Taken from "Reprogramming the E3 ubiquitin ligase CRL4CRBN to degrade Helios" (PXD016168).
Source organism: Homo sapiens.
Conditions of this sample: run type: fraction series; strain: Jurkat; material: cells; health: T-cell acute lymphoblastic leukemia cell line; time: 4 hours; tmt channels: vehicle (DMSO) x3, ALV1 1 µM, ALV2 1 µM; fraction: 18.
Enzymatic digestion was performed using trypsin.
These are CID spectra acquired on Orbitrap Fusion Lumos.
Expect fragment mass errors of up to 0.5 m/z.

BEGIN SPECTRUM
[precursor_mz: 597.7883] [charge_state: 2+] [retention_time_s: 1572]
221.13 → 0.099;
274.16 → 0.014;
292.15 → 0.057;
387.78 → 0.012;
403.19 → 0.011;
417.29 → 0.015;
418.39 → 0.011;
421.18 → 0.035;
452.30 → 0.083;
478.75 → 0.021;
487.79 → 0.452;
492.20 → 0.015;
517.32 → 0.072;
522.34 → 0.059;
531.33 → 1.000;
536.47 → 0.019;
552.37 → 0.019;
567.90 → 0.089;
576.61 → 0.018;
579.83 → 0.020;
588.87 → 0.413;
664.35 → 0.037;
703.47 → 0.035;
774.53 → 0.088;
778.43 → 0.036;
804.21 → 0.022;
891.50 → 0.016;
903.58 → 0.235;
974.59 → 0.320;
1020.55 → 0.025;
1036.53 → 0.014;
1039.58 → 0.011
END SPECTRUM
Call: [TMT6plex]-STLGDAEASD (0.99)
Elemental formula: C45[13C]4H80N11[15N]O22 | Share of listed intensity explained: 69% | Bonds covered: 5 of 9 | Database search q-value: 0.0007 | Protein: BRISC complex subunit Abraxas 2 (ABRAXAS2, Q15018) | Position in protein: 294-303 | Observed mass: 1193.562 Da | Termini: one end was not made by the enzyme | Order not shown by the fragments: S1-L3, G4-D5, S9-D10
Peaks accounted for:
221.13  y(2)
292.15  y(3)
421.18  y(4)
531.33  b(3)
588.87  precursor-H2O²⁺
664.35  y(7)
703.47  b(5)
774.53  b(6)
903.58  b(7)
974.59  b(8)